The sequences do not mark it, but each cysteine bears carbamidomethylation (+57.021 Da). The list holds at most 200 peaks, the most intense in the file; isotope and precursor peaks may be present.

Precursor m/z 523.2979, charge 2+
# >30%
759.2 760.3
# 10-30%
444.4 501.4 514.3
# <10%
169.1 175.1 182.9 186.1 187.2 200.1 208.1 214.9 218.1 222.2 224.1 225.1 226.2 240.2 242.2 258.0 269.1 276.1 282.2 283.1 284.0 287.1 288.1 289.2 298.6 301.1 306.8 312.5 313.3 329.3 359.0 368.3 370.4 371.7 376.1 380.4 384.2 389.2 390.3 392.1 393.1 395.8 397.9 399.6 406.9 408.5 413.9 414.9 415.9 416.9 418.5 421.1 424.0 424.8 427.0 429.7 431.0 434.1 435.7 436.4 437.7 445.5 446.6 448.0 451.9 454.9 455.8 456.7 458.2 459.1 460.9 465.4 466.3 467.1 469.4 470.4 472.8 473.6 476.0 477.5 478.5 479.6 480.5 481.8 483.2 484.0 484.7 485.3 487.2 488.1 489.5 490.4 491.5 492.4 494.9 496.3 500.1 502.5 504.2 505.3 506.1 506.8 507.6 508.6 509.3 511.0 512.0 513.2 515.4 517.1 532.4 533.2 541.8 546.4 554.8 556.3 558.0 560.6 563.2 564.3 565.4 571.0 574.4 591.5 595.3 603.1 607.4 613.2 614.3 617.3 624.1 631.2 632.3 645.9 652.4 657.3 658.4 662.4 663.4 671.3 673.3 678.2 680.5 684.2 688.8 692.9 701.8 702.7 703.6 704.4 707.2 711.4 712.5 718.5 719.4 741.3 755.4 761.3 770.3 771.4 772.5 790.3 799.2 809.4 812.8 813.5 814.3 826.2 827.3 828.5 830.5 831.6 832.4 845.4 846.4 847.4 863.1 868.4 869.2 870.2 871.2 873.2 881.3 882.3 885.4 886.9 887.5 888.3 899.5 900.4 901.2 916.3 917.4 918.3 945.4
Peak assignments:
* 563.2 = y5+
* 759.2 = y7+
* 444.4 = y8++
* 472.8 = y9++
* 287.1 = b3+
* 770.3 = b8+
* 899.5 = b9+
* 458.2 = y4-H2O+
* 514.3 = p-H2O++
* 459.1 = y4-H2O+ 13C
* 564.3 = y5+ 13C
* 760.3 = y7+ 13C
* 771.4 = b8+ 13C
* 900.4 = b9+ 13C
Potential peptides:
  TGKPVSSIEK | 99%
Chemical formula: C45H80N12O16; Calculated monoisotopic mass: 1044.5815 Da; Matched intensity: 55%; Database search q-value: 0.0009

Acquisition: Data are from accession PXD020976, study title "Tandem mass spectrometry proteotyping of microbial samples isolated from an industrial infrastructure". Microbial isolates from water of two industrial radionuclide storage pools were cultured and identified by tandem mass spectrometry proteotyping (phylopeptidomics). Each isolate proteome was analysed to determine its taxonomy, with no experimental comparison between conditions. Proteins were digested with trypsin. The mass spectrometer was LTQ Orbitrap. Fragment masses are of low resolution, good to about 0.5 m/z.